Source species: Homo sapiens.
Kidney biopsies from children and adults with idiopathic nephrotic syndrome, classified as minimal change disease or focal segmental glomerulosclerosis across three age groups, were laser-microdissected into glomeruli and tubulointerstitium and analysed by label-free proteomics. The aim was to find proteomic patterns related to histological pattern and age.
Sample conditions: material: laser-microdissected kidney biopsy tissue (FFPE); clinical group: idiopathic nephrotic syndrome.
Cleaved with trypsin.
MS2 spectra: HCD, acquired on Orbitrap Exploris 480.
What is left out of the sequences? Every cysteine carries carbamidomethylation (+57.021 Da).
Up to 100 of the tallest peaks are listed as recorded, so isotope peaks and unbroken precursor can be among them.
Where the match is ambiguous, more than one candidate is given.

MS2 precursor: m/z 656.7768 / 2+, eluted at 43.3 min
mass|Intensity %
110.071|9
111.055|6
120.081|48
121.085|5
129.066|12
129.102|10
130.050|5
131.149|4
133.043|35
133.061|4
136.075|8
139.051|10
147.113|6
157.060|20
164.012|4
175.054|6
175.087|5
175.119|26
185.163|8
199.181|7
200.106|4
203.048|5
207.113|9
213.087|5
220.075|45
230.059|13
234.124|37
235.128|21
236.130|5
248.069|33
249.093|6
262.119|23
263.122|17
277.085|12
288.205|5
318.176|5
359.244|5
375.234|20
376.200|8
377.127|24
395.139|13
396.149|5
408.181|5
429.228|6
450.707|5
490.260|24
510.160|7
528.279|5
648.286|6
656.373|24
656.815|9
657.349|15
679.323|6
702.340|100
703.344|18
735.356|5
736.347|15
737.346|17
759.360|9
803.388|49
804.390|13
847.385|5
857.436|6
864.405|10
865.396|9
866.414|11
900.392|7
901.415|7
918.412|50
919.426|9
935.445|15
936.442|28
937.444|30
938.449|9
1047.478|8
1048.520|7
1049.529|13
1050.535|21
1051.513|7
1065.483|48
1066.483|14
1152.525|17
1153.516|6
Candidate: CSFDTPDDSIR
Estimated confidence: 99%
Modified residues: only the fixed ones | Chemical formula: C53H81N15O22S | Mass error: -0.8 ppm | Share of listed intensity explained: 51% | Bond coverage: 9 of 10 | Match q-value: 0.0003 | Taxon: Homo sapiens | Termini: one end was not made by the enzyme | Stretches of unproven order: P6-D7
Fragment assignments: {"702.340": "y6", "918.412": "y8", "803.388": "y7", "1065.483": "y9", "120.081": "imm(F)", "220.075": "a2", "133.043": "a1", "248.069": "b2", "175.119": "y1", "490.260": "y4", "377.127": "b3-H2O", "375.234": "y3", "703.344": "y6 13C", "1152.525": "y10", "1066.483": "y9 13C", "395.139": "b3", "230.059": "b2-H2O", "804.390": "y7 13C", "1047.478": "y9-H2O", "510.160": "b4", "900.392": "y8-H2O", "450.707": "y8-H2O++", "213.087": "internal-PD", "121.085": "imm(F) 13C", "288.205": "y2"}